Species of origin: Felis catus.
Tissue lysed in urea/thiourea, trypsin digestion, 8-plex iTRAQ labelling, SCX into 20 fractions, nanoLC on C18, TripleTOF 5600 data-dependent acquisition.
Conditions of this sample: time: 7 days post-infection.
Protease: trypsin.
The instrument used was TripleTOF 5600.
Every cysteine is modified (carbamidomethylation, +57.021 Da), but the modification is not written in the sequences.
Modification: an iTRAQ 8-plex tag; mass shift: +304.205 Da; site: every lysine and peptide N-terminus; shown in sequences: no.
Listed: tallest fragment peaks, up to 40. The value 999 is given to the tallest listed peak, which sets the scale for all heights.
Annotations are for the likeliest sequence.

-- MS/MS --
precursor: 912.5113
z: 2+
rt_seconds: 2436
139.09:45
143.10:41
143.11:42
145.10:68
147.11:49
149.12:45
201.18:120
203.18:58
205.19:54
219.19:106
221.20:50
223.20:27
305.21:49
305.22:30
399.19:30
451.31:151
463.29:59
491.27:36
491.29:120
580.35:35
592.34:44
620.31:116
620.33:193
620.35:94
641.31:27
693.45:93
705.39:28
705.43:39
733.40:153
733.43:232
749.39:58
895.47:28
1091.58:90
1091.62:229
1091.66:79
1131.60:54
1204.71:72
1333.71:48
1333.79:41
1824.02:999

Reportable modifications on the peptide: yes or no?
Negative.

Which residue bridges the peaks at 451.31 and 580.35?
The residue mass of glutamate (E) is 129.04, which matches the gap of 129.04.

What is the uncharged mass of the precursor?
Neutral mass: 1823.008 Da; formula: (m/z − 1.00728) × 2.

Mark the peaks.
y1 +K 451.31 | y2 +E 580.35 | y3 +L 693.45 | y7 1091.62 | y8 +L 1204.71 | b1 +W 491.29 | b2 +E 620.33 | b3 +L 733.43 | b7 1131.60 | a1 463.29 | a2 592.34 | a3 705.43 | precursor 1824.02 | int(PVSDLE) 641.31

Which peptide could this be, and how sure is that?
* WELPVSDLEK (very likely, 90%)

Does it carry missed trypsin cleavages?
There are none.

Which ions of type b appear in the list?
b1, b2, b3 and b7.

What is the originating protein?
P-type domain-containing protein (F8, A0ABI7Z2Y0), residues 271 to 280.

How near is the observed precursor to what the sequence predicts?
The theoretical value, m/z 912.5218, yields a relative error of -11.5 ppm.